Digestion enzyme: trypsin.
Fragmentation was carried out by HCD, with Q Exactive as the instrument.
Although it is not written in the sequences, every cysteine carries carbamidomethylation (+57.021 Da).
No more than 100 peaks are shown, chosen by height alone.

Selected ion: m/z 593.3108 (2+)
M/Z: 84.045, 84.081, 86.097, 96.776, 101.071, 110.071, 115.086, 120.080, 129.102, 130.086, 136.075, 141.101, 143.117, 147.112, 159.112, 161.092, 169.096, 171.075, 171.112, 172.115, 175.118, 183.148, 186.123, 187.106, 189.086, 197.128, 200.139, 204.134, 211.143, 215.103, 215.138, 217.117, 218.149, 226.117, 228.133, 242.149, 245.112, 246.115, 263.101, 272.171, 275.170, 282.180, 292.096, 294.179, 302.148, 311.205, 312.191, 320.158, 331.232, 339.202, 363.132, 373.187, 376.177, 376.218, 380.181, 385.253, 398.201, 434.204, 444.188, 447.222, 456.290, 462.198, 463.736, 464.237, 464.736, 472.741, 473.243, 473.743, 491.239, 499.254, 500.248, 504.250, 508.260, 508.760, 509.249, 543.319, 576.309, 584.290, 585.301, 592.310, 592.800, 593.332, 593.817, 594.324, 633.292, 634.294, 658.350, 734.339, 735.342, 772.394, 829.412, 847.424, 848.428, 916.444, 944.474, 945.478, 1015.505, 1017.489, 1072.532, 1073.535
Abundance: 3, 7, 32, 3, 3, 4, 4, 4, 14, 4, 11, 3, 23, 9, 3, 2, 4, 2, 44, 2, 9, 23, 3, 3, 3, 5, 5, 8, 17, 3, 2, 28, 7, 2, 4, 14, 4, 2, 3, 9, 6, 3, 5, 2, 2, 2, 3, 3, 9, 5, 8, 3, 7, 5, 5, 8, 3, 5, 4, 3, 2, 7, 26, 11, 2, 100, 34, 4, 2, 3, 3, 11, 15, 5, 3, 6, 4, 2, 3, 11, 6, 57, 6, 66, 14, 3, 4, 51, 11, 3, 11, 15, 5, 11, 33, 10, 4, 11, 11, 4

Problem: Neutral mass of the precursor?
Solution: Result 1184.607 Da; calc: (m/z − 1.00728) × 2.

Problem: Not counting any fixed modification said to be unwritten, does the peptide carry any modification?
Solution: The answer is no.

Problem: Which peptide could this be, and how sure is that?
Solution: IGAPLTESNQR
Match confidence: 0.99

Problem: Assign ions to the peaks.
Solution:
* 84.05 = Imm-E-H2O
* 86.10 = Imm-L/I
* 101.07 = Imm-Q
* 141.10 = internal AP-CO
* 143.12 = a2
* 169.10 = internal AP
* 171.11 = b2
* 172.12 = b2 iso1
* 175.12 = y1
* 183.15 = internal PL-CO
* 197.13 = internal LT-H2O
* 211.14 = internal PL
* 215.14 = internal LT
* 226.12 = internal GAP
* 242.15 = b3
* 282.18 = internal APL
* 294.18 = internal PLT-H2O
* 311.21 = a4
* 312.19 = internal PLT
* 339.20 = b4
* 463.74 = y8-H2O^2+
* 464.24 = y8-H2O^2+ iso1
* 464.74 = y8-H2O^2+ iso2
* 472.74 = y8^2+
* 473.24 = y8^2+ iso1
* 473.74 = y8^2+ iso2
* 499.25 = y9-H2O^2+
* 504.25 = y4
* 508.26 = y9^2+
* 508.76 = y9^2+ iso1
* 633.29 = y5
* 634.29 = y5 iso1
* 734.34 = y6
* 735.34 = y6 iso1
* 829.41 = y7-H2O
* 847.42 = y7
* 848.43 = y7 iso1
* 944.47 = y8
* 945.48 = y8 iso1
* 1015.51 = y9
* 1072.53 = y10
* 1073.54 = y10 iso1

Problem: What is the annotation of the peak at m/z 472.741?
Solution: The peak at m/z 472.741 is the ion y8^2+, which here means the last 8 residues (PLTESNQR), charge 2+.

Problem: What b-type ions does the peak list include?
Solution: b2, b3 and b4.

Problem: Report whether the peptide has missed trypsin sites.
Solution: None.

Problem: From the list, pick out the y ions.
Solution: y1, y4, y5, y6, y7, y8, y9 and y10.